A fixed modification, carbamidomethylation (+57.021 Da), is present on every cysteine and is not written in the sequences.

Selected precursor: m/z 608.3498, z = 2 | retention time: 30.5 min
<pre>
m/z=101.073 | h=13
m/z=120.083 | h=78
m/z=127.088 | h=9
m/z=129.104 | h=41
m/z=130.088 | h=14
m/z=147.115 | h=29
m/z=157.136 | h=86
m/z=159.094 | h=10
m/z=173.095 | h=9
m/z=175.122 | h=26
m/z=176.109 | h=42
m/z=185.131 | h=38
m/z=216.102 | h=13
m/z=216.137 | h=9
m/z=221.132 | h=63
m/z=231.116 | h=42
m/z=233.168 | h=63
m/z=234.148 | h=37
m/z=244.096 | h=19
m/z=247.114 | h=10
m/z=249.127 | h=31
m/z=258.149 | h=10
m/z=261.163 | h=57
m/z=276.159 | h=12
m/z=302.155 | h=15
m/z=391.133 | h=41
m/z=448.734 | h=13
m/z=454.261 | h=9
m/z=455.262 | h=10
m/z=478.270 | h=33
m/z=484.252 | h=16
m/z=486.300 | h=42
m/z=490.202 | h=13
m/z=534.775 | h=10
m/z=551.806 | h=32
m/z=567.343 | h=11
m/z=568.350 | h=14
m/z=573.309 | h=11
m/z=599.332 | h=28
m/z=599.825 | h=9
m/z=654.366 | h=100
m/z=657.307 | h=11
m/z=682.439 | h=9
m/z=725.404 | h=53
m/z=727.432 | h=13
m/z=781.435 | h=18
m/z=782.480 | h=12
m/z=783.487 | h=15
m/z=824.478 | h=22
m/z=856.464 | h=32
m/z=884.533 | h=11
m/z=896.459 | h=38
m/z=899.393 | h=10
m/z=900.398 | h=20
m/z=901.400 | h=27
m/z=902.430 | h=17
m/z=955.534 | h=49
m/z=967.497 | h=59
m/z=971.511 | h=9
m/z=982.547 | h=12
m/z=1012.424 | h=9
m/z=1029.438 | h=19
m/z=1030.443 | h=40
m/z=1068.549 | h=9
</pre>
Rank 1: LFVEKDHISK
P(correct): 0.99
Alternative assignments: -
PTMs: none
Error: +15.7 ppm
From protein: Ribonuclease J (rnj, A0A4R9CHE4)
Location: 101-110
Order not fixed by the main ion series: E4-I8
Peak identities: imm(F) at 120.083, a2 at 233.168, b2 at 261.163, y8 at 955.534, y1-H2O at 129.104, y2 at 234.148, y8(2+) at 478.270, y7 at 856.464, y9(2+) at 551.806, y1 at 147.115, y1-NH3 at 130.088, b8 at 982.547, y2-H2O at 216.137
Likely co-fragmented peptide: NEM[Oxidation]VAPAPVDR (2+), giving y1 at 175.122, b2 at 244.096, b3 at 391.133, b4 at 490.202, y6 at 654.366, y7 at 725.404, y8 at 824.478, y9 at 971.511

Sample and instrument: Experimental condition: material: bacterial cells; medium: meat simulation medium; time: exponential growth phase. The protein sample was treated with trypsin for digestion. Recorded with HCD fragmentation (instrument: Q Exactive HF-X).